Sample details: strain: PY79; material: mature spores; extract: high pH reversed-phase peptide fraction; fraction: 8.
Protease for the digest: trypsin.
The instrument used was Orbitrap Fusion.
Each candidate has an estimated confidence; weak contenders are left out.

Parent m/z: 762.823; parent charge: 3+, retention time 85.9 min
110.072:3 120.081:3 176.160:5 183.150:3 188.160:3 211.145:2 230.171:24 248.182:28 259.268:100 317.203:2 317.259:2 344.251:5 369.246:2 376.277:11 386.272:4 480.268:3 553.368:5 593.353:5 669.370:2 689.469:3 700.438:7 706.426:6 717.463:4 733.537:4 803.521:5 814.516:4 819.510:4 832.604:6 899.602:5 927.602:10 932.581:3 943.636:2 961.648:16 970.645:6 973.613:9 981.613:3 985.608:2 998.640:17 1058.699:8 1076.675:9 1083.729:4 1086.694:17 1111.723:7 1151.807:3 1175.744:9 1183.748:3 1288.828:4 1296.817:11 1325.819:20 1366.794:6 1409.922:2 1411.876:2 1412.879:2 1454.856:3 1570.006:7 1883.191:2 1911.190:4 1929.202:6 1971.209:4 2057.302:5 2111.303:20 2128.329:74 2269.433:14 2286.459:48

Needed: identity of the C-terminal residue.
K (lysine).

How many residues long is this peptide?
Peptide length = 14 residues.

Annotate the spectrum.
mz,ion
376.28,y1 +K(+229.16)
733.54,y2 +K(+229.16)
832.60,y3 +V
961.65,y4 +E
1076.68,y5 +D
1175.74,y6 +V
1288.83,y7 +I
1570.01,y10 +PLA
386.27,b1 +(+229.16)-R
717.46,b4 +LAF
814.52,b5 +P
927.60,b6 +L
998.64,b7 +A
1111.72,b8 +I
1325.82,b10 +VD
1454.86,b11 +E
1911.19,b13 +VK(+229.16)
943.64,y4-H2O
1883.19,y13-H2O
553.37,b3-NH3
700.44,b4-NH3
981.61,b7-NH3
689.47,a4
899.60,a6
970.65,a7
1083.73,a8
2286.46,precursor
120.08,immonium F
230.17,intact tag

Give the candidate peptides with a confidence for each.
#1 (+229.16)-RLAFPLAIVDEVK(+229.16)K(+229.16)	almost certain

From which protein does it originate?
Probable NADH-dependent flavin oxidoreductase YqiG (yqiG, P54524), residues 198 to 211.

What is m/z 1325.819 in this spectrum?
What appears at m/z 1325.819 is b10, namely the first 10 residues (RLAFPLAIVD), charge 1+.